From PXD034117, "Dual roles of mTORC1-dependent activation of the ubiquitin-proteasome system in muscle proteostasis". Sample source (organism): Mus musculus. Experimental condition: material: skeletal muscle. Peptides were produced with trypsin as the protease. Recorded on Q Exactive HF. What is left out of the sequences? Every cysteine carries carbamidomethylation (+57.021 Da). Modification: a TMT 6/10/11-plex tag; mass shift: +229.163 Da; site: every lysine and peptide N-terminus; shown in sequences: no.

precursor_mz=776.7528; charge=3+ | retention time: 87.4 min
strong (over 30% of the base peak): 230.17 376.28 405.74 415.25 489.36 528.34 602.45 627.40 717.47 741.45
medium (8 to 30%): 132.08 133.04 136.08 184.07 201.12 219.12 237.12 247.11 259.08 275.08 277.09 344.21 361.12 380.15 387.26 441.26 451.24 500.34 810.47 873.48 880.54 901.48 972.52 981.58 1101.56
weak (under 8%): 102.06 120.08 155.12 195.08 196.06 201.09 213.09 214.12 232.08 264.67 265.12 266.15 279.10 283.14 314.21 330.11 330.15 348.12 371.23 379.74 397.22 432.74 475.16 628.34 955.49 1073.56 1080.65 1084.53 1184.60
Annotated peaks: y_1 at 376.28; y_2 at 489.36; y_3 at 602.45; y_4 at 717.47; y_5 at 880.54; y_6 at 981.58; y_7 at 1080.65; b_1 at 344.21; b_2 at 415.25; b_3 at 528.34; b_4 at 627.40; b_5 at 741.45; b_6 at 901.48; b_7 at 972.52; b_8 at 1101.56; b_7-NH3 at 955.49; b_8-NH3 at 1084.53; b_9-CH4SO at 1184.60; a_2 at 387.26; a_3 at 500.34; a_6 at 873.48; a_8 at 1073.56; internal AE at 201.09; internal VT at 201.12; internal VN at 214.12; internal M[Oxidation]V-CO at 219.12; internal CA at 232.08; internal TY-CO at 237.12; internal M[Oxidation]V at 247.11; internal EM[Oxidation]-H2O at 259.08; internal TY at 265.12; internal NC at 275.08; internal EM[Oxidation] at 277.09; internal YD at 279.10; internal AEM[Oxidation]-H2O at 330.11; internal AEM[Oxidation] at 348.12; internal CAE at 361.12; internal TYD at 380.15; internal NCAE at 475.16; imm(E) at 102.06; imm(C(cam)) at 133.04; imm(Y) at 136.08; intact tag at 230.17
Proposed sequence: NAIVNCAEM[Oxidation]VTYDIIK, 99%
Elemental formula: C96[13C]8H172N22[15N]2O31S2
Theoretical neutral mass: 2327.2271 Da
Error: +4.1 ppm
Share of listed intensity explained: 82%
Bond coverage: 15 of 15
Species: Mus musculus
Neutral mass: 2327.237 Da
Order not fixed by the main ion series: none